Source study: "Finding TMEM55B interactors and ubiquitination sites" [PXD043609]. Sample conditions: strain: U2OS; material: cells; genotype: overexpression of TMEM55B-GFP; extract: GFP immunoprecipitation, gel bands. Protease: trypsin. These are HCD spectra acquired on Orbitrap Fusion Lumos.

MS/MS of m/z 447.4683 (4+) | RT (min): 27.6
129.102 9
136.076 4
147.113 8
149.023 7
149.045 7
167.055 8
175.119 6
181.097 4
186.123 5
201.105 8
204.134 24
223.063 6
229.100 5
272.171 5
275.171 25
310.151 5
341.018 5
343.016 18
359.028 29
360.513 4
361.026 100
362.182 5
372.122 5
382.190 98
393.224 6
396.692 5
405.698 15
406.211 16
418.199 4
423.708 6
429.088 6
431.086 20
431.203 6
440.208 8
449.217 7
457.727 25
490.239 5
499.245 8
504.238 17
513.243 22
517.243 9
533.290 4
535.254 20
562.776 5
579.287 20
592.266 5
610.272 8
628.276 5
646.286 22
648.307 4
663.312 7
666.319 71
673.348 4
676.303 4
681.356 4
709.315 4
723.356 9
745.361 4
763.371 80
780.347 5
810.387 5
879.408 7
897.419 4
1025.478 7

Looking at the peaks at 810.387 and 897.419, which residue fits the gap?
They sit 87.032 apart, and that matches serine (S) (residue mass 87.032).

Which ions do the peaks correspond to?
147.11 is y1, 204.13 is y2, 275.17 is y3, 406.21 is y4, 535.25 is y5, 663.31 is y6, 310.15 is b3, 610.27 is b5, 723.36 is b6, 362.18 is b6^2, 810.39 is b7, 405.70 is b7^2, 897.42 is b8, 449.22 is b8^2, 1025.48 is b9, 513.24 is b9^2, 562.78 is b10^2, 129.10 is y1-H2O, 186.12 is y2-H2O, 517.24 is y5-H2O, 646.29 is y6-NH3, 745.36 is y7-NH3, 592.27 is b5-H2O, 396.69 is b7-H2O^2, 879.41 is b8-H2O, 440.21 is b8-H2O^2, 504.24 is b9-H2O^2, 136.08 is Imm-Y

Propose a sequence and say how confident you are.
ATHYHLSSQVQEMAGK, probability 99%